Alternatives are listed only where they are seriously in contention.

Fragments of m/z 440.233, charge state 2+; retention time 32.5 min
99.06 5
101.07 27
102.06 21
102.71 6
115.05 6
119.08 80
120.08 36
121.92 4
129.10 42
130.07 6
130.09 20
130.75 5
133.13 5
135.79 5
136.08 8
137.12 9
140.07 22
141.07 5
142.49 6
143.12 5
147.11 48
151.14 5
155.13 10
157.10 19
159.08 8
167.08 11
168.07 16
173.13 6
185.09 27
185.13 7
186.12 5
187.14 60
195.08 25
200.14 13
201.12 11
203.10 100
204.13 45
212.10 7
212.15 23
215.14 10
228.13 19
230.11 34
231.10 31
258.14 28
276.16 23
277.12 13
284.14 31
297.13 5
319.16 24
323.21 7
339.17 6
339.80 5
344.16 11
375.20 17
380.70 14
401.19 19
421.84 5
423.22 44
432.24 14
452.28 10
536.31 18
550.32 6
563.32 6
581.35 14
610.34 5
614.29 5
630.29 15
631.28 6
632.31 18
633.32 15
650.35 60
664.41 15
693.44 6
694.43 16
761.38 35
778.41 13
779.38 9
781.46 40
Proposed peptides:
- TQNLFEK (99%)
Cleavages seen: 6 of 6
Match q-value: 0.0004
Order not fixed by the main ion series: none
Peaks accounted for:
imm Q: 101.07
imm E: 102.06
imm F: 120.08
y1-H2O: 129.10
y1-NH3: 130.09
y1: 147.11
b2-H2O: 212.10
b2: 230.11
y2-H2O: 258.14
y2: 276.16
b3: 344.16
internal NLF: 375.20
y6-H2O++: 380.70
y3: 423.22
y4: 536.31
y5: 650.35
y6-NH3: 761.38
y6: 778.41

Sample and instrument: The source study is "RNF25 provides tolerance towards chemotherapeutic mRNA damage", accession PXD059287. The sample was prepared from Homo sapiens. Conditions of this sample: strain: HAP1; material: cells; dose: 5 µM; time: 4 hours; extract: diGly (ubiquitin remnant) peptide enrichment. Proteolysis: trypsin. Fragmentation was carried out by HCD, with Q Exactive Plus as the instrument.